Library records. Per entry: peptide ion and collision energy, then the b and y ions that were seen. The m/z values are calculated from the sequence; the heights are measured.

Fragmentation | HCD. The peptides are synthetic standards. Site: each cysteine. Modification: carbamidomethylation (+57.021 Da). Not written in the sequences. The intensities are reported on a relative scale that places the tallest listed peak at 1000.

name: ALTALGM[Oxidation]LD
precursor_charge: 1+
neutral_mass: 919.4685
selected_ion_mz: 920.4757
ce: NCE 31
  357.2133	1000 b4
  286.1761	682 b3
  394.1642	353 y3
  564.2698	341 y5
  470.2973	318 b5
  527.3188	306 b6
  674.3542	306 b7
  247.1288	259 y2
  185.1284	212 b2
  451.1857	165 y4
  635.3069	118 y6

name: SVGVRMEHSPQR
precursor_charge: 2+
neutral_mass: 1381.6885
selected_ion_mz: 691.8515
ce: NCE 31
  175.1190	1000 y1
  624.3212	940 y5
  759.3818	760 b7
  983.4727	570 b9
  1208.5841	460 b11
  400.2303	420 y3
  487.2623	400 y4
  884.4043	380 y7
  896.4407	380 b8
  499.2987	310 b5
  244.1292	230 b3
  604.7957	180 b11²⁺
  753.3638	130 y6

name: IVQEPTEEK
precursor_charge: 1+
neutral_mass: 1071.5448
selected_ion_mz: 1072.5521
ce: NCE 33
  603.2985	1000 y5
  341.2183	140 b3
  732.3410	130 y6
  470.2609	90 b4
  860.3996	80 y7
  276.1554	70 y2
  506.2457	60 y4
  959.4680	60 y8
  405.1980	50 y3
  213.1598	40 b2
  797.4039	40 b7
  926.4465	30 b8
  668.3614	20 b6

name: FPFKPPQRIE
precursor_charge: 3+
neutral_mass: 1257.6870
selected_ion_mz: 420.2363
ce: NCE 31
  739.4097	1000 y6
  370.2085	530 y6²⁺
  642.3569	180 y5
  245.1284	120 b2
  434.2560	110 y7²⁺
  867.5047	80 y7
  556.3242	60 b9²⁺
  321.6821	50 y5²⁺
  507.7902	50 y8²⁺
  545.3042	40 y4
  1014.5731	30 y8
  148.0604	20 y1
  417.2456	20 y3

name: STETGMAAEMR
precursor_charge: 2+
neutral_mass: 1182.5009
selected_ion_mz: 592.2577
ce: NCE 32
  866.3859	1000 y8
  765.3382	960 y7
  577.2762	690 y5
  995.4285	560 y9
  506.2391	390 y4
  708.3168	300 y6
  306.1594	290 y2
  189.0870	270 b2
  435.2020	150 y3
  175.1190	80 y1
  318.1296	60 b3
  419.1772	50 b4
  476.1987	30 b5
  354.6620	10 y6²⁺
  607.2392	10 b6

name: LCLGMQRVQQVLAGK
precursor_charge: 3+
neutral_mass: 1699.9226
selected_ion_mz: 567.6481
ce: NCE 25
  714.4112	1000 y13²⁺
  657.8691	460 y12²⁺
  274.1220	280 b2
  794.4265	250 y14²⁺
  387.2061	40 b3
  563.8382	40 y10²⁺
  629.3585	40 y11²⁺
  204.1343	20 y2
  275.1714	20 y3
  388.2554	10 y4
  499.8089	10 y9²⁺

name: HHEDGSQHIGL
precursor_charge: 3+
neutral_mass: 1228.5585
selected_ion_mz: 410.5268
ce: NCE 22
  464.6864	1000 b8²⁺
  549.7392	670 b10²⁺
  260.1010	540 b4²⁺
  189.1234	370 y2
  288.6117	300 b5²⁺
  521.2285	300 b9²⁺
  132.1019	220 y1
  275.1251	190 b2
  567.3250	180 y5
  791.3067	180 b7
  332.1277	160 b6²⁺
  711.3784	160 y7
  576.2161	140 b5
  654.3569	130 y6
  302.2074	110 y3
  439.2664	100 y4
  519.1946	90 b4
  327.6821	70 y6²⁺
  202.5875	60 b3²⁺
  396.1570	50 b7²⁺
  404.1677	40 b3
  826.4053	40 y8
  928.3656	40 b8
  284.1661	30 y5²⁺
  356.1928	30 y7²⁺
  413.7063	20 y8²⁺
  478.2276	20 y9²⁺
  546.7571	20 y10²⁺
  663.2481	20 b6
  138.0662	10 b2²⁺

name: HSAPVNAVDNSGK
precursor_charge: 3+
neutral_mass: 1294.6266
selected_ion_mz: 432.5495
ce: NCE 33
  520.2361	1000 y5
  296.1353	900 b3
  492.2565	510 b5
  619.3046	470 y6
  606.2994	370 b6
  405.2092	310 y4
  225.0982	280 b2
  291.1663	270 y3
  393.1881	260 b4
  690.3417	260 y7
  147.1128	180 y1
  204.1343	180 y2
  804.3846	120 y8
  197.0977	100 b4²⁺
  677.3365	100 b7
  246.6319	70 b5²⁺
  303.6534	70 b6²⁺
  339.1719	50 b7²⁺
  579.7911	20 y12²⁺